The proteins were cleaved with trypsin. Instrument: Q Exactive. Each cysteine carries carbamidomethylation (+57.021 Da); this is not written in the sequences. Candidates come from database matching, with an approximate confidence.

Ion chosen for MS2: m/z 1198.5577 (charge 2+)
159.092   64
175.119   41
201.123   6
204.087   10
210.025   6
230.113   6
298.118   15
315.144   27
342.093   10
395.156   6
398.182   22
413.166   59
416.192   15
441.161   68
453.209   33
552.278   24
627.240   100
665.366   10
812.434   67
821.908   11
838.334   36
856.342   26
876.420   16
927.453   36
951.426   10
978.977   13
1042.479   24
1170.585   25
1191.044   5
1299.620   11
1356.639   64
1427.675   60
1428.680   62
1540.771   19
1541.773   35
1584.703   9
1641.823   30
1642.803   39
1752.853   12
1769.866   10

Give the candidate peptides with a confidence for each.
[Gln->pyro-Glu]-QDDVWQTLAGEKDDFLVYDR [99%]

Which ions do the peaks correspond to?
175.119 → y1
453.209 → y3
552.278 → y4
665.366 → y5
812.434 → y6
927.453 → y7
1042.479 → y8
1170.585 → y9
1299.620 → y10
1356.639 → y11
1427.675 → y12
1540.771 → y13
1641.823 → y14
1769.866 → y15
342.093 → b3
441.161 → b4
627.240 → b5
856.342 → b7
1584.703 → b14
1752.853 → y15-NH3
876.420 → y15-H2O++
838.334 → b7-H2O
951.426 → b8-H2O
413.166 → a4
230.113 → int. QT
315.144 → int. WQ
398.182 → int. WQT-H2O
416.192 → int. WQT
159.092 → Imm-W
1428.680 → y12 isotope
1541.773 → y13 isotope

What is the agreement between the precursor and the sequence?
m/z calculated: 1198.5557. Resulting error: +1.7 ppm.